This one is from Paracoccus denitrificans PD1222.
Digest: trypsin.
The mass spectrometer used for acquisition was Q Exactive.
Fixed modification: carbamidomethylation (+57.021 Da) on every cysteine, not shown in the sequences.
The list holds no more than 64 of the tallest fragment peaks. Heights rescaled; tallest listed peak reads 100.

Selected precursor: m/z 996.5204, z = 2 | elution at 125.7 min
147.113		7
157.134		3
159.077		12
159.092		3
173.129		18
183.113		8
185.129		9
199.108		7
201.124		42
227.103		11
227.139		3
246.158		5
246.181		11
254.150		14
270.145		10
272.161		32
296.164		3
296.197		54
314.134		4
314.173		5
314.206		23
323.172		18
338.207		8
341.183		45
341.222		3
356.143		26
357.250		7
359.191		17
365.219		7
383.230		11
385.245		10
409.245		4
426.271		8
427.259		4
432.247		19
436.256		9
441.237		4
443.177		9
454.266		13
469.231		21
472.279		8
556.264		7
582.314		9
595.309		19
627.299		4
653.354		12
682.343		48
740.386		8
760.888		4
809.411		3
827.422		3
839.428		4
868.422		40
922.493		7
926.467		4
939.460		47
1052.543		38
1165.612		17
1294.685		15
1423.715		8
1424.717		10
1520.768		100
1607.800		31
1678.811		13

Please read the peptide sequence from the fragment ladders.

With a charge of 2+, the precursor at m/z 996.5204 amounts to 1991.026 Da as a neutral molecule.

y ladder (C-terminus first), start = water + proton (19.018):
y1 147.113: +128.095 = K
y2 246.181: +99.068 = V
y(n) 432.247: +186.066 = maybe W, or A + D, or E + G; order not shown
y(n) 595.309: +163.062 = Y
y(n) 682.343: +87.034 = S
y(n) 868.422: +186.079 = W
y(n) 939.460: +71.038 = A
y(n) 1052.543: +113.083 = L/I
y(n) 1294.685: +242.142 = maybe E + L/I, or K + N; order not shown
y(n) 1423.715: +129.030 = E
y(n) 1520.768: +97.053 = P
y(n) 1607.800: +87.032 = S
Gap between the last y ion and the whole peptide (MH+): 384.23 = a gap, left open

The b series is read from the N-terminus and starts from a proton (1.007):
b2 201.124: +200.117 = maybe L/I + S, or T + V; order not shown
b3 314.206: +113.082 = L/I
b4 385.245: +71.039 = A
b5 472.279: +87.034 = S
b(n) 827.422: +355.143 = a gap, left open

Between the cleavages of b 827.422 and y 1294.685, by the precursor mass: 129.07 = E
Between the cleavages of b 827.422 and y 1052.543, by the precursor mass: 113.08 = L/I

Combined: [gap 200.117]LASPEELLAWSY[gap 186.066]VK. These steps give only the mass of each gap. L is written for L/I.

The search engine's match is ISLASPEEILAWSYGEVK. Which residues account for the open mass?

IS accounts for the 200.117 gap (calc. 200.116).
GE accounts for the 186.066 gap (calc. 186.064).
Whole peptide: calculated 1991.025 Da, measured 1991.026.

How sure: 0.99
Peak assignments: {"147.113": "y(1)", "246.181": "y(2)", "432.247": "y(4)", "595.309": "y(5)", "682.343": "y(6)", "868.422": "y(7)", "939.460": "y(8)", "1052.543": "y(9)", "1294.685": "y(11)", "1423.715": "y(12)", "1520.768": "y(13)", "760.888": "y(13)^2", "1607.800": "y(14)", "201.124": "b(2)", "314.206": "b(3)", "385.245": "b(4)", "472.279": "b(5)", "827.422": "b(8)", "183.113": "b(2)-H2O", "296.197": "b(3)-H2O", "454.266": "b(5)-H2O", "809.411": "b(8)-H2O", "922.493": "b(9)-H2O", "173.129": "a(2)", "357.250": "a(4)", "157.134": "int(LA-CO)", "159.077": "int(AS)", "185.129": "int(LA)", "199.108": "int(PE-CO)", "227.103": "int(PE)", "254.150": "int(SLA-H2O)", "272.161": "int(SLA)", "314.134": "int(SPE)", "356.143": "int(PEE)", "359.191": "int(SLAS)", "427.259": "int(EILA)", "443.177": "int(SPEE)", "469.231": "int(PEEI)", "582.314": "int(PEEIL)", "653.354": "int(PEEILA)", "159.092": "imm. W", "1424.717": "y(12) isotope"}